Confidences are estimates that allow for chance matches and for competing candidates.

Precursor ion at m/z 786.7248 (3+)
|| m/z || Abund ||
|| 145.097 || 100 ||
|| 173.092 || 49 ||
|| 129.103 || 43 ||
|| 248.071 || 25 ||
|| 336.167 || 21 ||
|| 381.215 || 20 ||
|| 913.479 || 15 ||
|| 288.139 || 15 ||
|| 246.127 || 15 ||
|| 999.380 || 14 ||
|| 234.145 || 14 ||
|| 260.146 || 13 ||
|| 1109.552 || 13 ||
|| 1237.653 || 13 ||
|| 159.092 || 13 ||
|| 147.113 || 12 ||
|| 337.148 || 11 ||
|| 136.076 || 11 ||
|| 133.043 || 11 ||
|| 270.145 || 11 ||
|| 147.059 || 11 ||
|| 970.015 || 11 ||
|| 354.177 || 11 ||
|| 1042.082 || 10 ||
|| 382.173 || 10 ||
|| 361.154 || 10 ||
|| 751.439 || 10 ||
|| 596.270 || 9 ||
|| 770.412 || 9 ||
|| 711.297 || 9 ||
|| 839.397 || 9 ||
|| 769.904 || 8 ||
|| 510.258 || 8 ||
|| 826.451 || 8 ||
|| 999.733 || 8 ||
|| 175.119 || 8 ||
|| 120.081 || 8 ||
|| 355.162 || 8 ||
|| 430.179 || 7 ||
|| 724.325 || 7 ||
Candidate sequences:
* TASC(+57.02)LC(+71.04)LTTVKNEDKLEFSK - probable, 90%
Mods: carbamidomethylation on C4 and propionamide on C6
Elemental formula: C100H168N26O35S2
Share of listed intensity explained: 67%
Bonds covered: 12 of 19
Explained peaks:
- imm(F), 120.081
- y1-H2O, 129.103
- imm(C(cam)), 133.043
- a2, 145.097
- y1, 147.113
- b2, 173.092
- y2, 234.145
- int SC(+57.02), 248.071
- int LC(+71.04)-CO, 260.146
- int LC(+71.04), 288.139
- int SC(+57.02)L, 361.154
- y3, 381.215
- y4, 510.258
- y6, 751.439
- y13 2+, 769.904
- y13 2+ M+1, 770.412
- y14 2+, 826.451
- y15 2+, 913.479
- y16 2+, 970.015
- y9, 1109.552
- y10, 1237.653

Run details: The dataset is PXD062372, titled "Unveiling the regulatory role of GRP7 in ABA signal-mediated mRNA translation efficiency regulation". Sample species: Arabidopsis thaliana. The sample: material: seedlings, 3 days old; strain: Col-0; genotype: pACTIN2::FLAG-eL18y transgenic; extract: anti-FLAG immunoprecipitate; method: in-gel digest, nanoLC-MS/MS Q Exactive. Digestion of the proteins employed trypsin. The method of fragmentation was HCD.